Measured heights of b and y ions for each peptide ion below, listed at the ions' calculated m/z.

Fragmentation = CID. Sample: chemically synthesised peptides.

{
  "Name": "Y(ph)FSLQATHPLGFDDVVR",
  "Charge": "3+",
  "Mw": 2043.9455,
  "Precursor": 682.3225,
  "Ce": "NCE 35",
  "mzs": [244.645, 373.256, 375.693, 391.105, 404.203, 460.745, 478.137, 488.283, 509.272, 514.716, 563.242, 577.801, 591.221, 603.310, 619.784, 628.325, 648.295, 663.844, 719.280, 721.829, 727.873, 750.378, 779.342, 784.415, 790.317, 807.400, 827.931, 836.856, 886.390, 891.365, 901.465, 920.484, 935.924, 1017.536, 1028.424],
  "intensities": [3.00, 2.00, 1.00, 26.00, 1.00, 2.00, 15.00, 4.00, 11.00, 1.00, 2.00, 37.99, 6.00, 4.00, 8.00, 28.00, 4.00, 60.01, 26.00, 2.00, 54.98, 3.00, 3.00, 39.99, 12.00, 9.00, 100.00, 5.00, 1.00, 11.00, 5.00, 2.00, 2.00, 4.00, 4.00],
  "assignment": ["y4^2+", "y3", "y6^2+", "b2", "y7^2+", "y8^2+", "b3", "y4", "y9^2+", "b8^2+", "b9^2+", "y10^2+", "b4", "y5", "b10^2+", "y11^2+", "b11^2+", "y12^2+", "b5", "b12^2+", "y13^2+", "y6", "b13^2+", "y14^2+", "b6", "y7", "y15^2+", "b14^2+", "b15^2+", "b7", "y16^2+", "y8", "b16^2+", "y9", "b8"]
}

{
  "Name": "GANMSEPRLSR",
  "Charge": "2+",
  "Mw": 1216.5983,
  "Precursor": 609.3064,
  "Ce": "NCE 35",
  "mzs": [175.119, 243.109, 262.151, 314.698, 374.149, 375.235, 379.219, 422.735, 461.181, 488.256, 522.251, 545.277, 580.796, 590.224, 628.389, 687.277, 757.432, 843.378, 844.464, 956.462, 975.504, 1043.494, 1089.547],
  "intensities": [4.00, 7.00, 3.00, 49.00, 2.00, 9.00, 1.00, 3.00, 3.00, 9.00, 1.00, 21.00, 100.00, 9.00, 52.98, 1.00, 3.00, 7.00, 8.00, 4.00, 2.00, 18.99, 1.00],
  "assignment": ["y1", "b3", "y2", "y5^2+", "b4", "y3", "y6^2+", "y7^2+", "b5", "y8^2+", "b10^2+", "y9^2+", "y10^2+", "b6", "y5", "b7", "y6", "b8", "y7", "b9", "y8", "b10", "y9"]
}

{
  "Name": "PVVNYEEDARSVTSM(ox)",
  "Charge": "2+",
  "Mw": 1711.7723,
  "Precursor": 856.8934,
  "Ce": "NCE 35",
  "mzs": [253.085, 296.197, 354.133, 384.189, 410.240, 453.201, 506.224, 540.233, 570.745, 573.303, 587.280, 630.796, 652.277, 680.331, 696.334, 702.346, 709.299, 730.854, 758.833, 767.372, 774.370, 808.367, 831.388, 882.399, 946.415, 1011.441, 1017.452, 1140.484, 1173.553, 1260.585, 1303.547, 1359.654, 1417.590, 1460.702, 1516.658, 1547.734, 1615.727],
  "intensities": [12.00, 17.00, 37.99, 1.00, 18.99, 4.00, 3.00, 17.00, 1.00, 27.00, 7.00, 18.01, 4.00, 15.00, 48.00, 22.00, 9.00, 18.99, 8.00, 91.02, 34.01, 3.00, 16.00, 47.00, 52.00, 62.01, 12.00, 93.99, 47.00, 12.00, 39.99, 100.00, 58.01, 38.99, 37.99, 9.00, 1.00],
  "assignment": ["y2", "b3", "y3", "y7^2+", "b4", "y4", "y9^2+", "y5", "y10^2+", "b5", "b10^2+", "b11^2+", "y11^2+", "b12^2+", "y6", "b6", "y12^2+", "b13^2+", "y13^2+", "y7", "b14^2+", "y14^2+", "b7", "y8", "b8", "y9", "b9", "y10", "b10", "b11", "y11", "b12", "y12", "b13", "y13", "b14", "y14"]
}

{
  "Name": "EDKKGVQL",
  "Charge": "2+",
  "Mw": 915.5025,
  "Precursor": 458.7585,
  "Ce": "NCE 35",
  "mzs": [132.102, 245.077, 260.160, 336.724, 359.229, 373.172, 393.211, 394.237, 416.250, 501.267, 544.345, 558.288, 657.357, 672.440, 785.415],
  "intensities": [3.00, 6.00, 11.00, 100.00, 60.01, 1.00, 52.98, 35.01, 4.00, 2.00, 10.00, 18.99, 10.00, 15.00, 9.00],
  "assignment": ["y1", "b2", "y2", "y6^2+", "y3", "b3", "b7^2+", "y7^2+", "y4", "b4", "y5", "b5", "b6", "y6", "b7"]
}

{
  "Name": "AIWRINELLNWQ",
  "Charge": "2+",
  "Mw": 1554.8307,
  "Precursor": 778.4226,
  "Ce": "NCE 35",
  "mzs": [333.156, 447.199, 527.309, 555.327, 560.283, 593.322, 612.348, 640.393, 673.367, 686.362, 705.388, 742.904, 754.436, 802.409, 883.478, 916.452, 996.562, 1029.536, 1109.647, 1185.637, 1223.690, 1371.717, 1409.769],
  "intensities": [21.00, 34.01, 12.00, 4.00, 30.00, 2.00, 13.00, 20.00, 37.99, 18.99, 83.01, 12.00, 21.00, 7.00, 37.99, 8.00, 54.00, 5.00, 100.00, 2.00, 52.98, 1.00, 22.00],
  "assignment": ["y2", "y3", "b4", "b9^2+", "y4", "y9^2+", "b10^2+", "b5", "y5", "y10^2+", "b11^2+", "y11^2+", "b6", "y6", "b7", "y7", "b8", "y8", "b9", "y9", "b10", "y10", "b11"]
}

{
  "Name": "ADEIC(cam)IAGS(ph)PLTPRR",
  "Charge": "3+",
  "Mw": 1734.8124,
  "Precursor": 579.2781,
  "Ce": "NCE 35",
  "mzs": [187.071, 214.640, 265.164, 316.114, 370.232, 428.273, 429.198, 453.731, 482.242, 517.761, 529.320, 589.229, 702.313, 710.860, 739.457, 773.350, 775.381, 830.371, 832.895],
  "intensities": [10.53, 5.26, 3.51, 28.08, 19.30, 12.29, 28.08, 10.53, 71.94, 100.00, 15.80, 7.02, 22.81, 47.39, 7.02, 19.30, 21.06, 3.51, 3.51],
  "assignment": ["b2", "y3^2+", "y4^2+", "b3", "y6^2+", "y3", "b4", "y7^2+", "y8^2+", "y9^2+", "y4", "b5", "b6", "y12^2+", "y6", "b7", "y13^2+", "b8", "y14^2+"]
}